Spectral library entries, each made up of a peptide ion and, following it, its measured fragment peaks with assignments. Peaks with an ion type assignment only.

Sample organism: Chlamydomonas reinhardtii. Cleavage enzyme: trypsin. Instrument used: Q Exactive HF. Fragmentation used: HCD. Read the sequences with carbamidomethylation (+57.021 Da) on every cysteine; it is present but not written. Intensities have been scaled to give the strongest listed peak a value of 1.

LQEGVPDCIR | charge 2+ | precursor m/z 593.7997
101.071(0.10) <immonium Q> | 175.119(0.25) <y1> | 225.123(0.27) <b2-17>
242.150(0.54) <b2> | 286.139(0.07) <int(EGV)> | 315.130(0.05) <int(QEG)>
330.660(0.08) <y5^2+> | 369.177(0.10) <int(GVPD)> | 371.191(0.05) <b3>
448.234(0.23) <y3> | 528.249(0.11) <y9-18^2+> | 643.286(0.10) <y5-17>
660.313(1.00) <y5> | 759.381(0.06) <y6> | 816.403(0.34) <y7>
927.435(0.12) <y8-18> | 945.445(0.62) <y8>
Probability: 99%

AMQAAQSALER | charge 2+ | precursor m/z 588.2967
101.071(0.98) <immonium Q> | 158.093(0.18) <y1-17> | 175.090(0.97) <a2>
175.119(0.86) <y1> | 203.085(0.35) <b2> | 271.140(0.18) <int(QAA)>
304.163(0.17) <y2> | 331.142(0.56) <b3> | 417.247(0.16) <y3>
478.254(0.54) <y9-18^2+> | 488.284(0.23) <y4> | 575.312(0.56) <y5>
686.347(0.18) <y6-17> | 703.370(0.53) <y6> | 757.381(0.23) <y7-17>
774.408(0.89) <y7> | 845.450(1.00) <y8> | 956.478(0.34) <y9-17>
973.496(0.37) <y9>
Probability: 99%

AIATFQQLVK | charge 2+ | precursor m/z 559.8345
101.072(0.03) <immonium Q> | 120.081(0.13) <immonium F> | 129.102(0.06) <y1-18>
130.086(0.05) <y1-17> | 145.097(0.06) <int(AT-28)> | 147.113(0.11) <y1>
157.134(1.00) <a2> | 173.092(0.05) <int(AT)> | 185.129(0.45) <b2>
246.181(0.07) <y2> | 256.166(0.05) <b3> | 257.124(0.05) <int(QQ)>
276.135(0.04) <int(FQ)> | 359.265(0.03) <y3> | 487.321(0.06) <y4>
505.237(0.03) <int(TFQQ)> | 598.357(0.04) <y5-17> | 615.379(0.07) <y5>
762.451(0.11) <y6> | 863.501(0.11) <y7> | 916.522(0.04) <y8-18>
917.513(0.03) <y8-17> | 934.534(0.20) <y8>
Probability: 99%